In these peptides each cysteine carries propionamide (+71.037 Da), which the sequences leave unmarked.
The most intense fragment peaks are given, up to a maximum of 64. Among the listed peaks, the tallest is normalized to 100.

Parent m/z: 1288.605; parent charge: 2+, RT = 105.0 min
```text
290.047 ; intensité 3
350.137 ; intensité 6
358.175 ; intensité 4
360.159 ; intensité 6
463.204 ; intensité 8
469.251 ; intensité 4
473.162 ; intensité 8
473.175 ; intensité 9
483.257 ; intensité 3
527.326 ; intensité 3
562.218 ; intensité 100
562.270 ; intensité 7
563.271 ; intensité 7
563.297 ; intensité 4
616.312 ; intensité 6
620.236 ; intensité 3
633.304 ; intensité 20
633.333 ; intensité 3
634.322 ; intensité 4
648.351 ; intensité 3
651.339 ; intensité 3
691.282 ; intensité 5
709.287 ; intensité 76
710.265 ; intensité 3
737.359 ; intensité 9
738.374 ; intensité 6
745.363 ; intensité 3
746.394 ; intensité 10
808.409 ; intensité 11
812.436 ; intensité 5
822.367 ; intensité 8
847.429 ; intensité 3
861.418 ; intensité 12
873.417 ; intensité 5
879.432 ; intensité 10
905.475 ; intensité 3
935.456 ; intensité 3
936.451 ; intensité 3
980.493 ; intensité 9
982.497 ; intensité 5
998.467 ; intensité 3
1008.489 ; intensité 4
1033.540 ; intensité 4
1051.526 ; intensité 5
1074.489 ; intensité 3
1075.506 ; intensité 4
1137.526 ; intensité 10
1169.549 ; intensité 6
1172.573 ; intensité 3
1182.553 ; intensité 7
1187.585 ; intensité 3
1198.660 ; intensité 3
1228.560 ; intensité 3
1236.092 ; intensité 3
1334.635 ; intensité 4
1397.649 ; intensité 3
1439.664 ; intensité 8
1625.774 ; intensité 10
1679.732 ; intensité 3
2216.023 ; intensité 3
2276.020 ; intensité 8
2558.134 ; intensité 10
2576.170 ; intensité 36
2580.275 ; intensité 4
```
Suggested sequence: NSLLGMEGANSIFSGFLLFPDM(ox)EA
Probability correct: 0.55
Not ruled out: NSLLGM(ox)EGANSIFSGFLLFPDMEA (prob. 0.35)
Organism: Homo sapiens
Peak identities, taking the likeliest candidate: b6 = 616.312, b7 = 745.363, b9 = 873.417, b11 = 1074.489, y10-H2O = 1137.526, b12-H2O = 1169.549, b12 = 1187.585, b13 = 1334.635, b16 = 1625.774

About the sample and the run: The biological material was derived from Homo sapiens. Sample conditions: material: cerebral cortex; clinical group: Alzheimer disease; extract: sarkosyl-insoluble fraction. The peptides result from digestion with trypsin. Mass spectrometer: timsTOF Pro.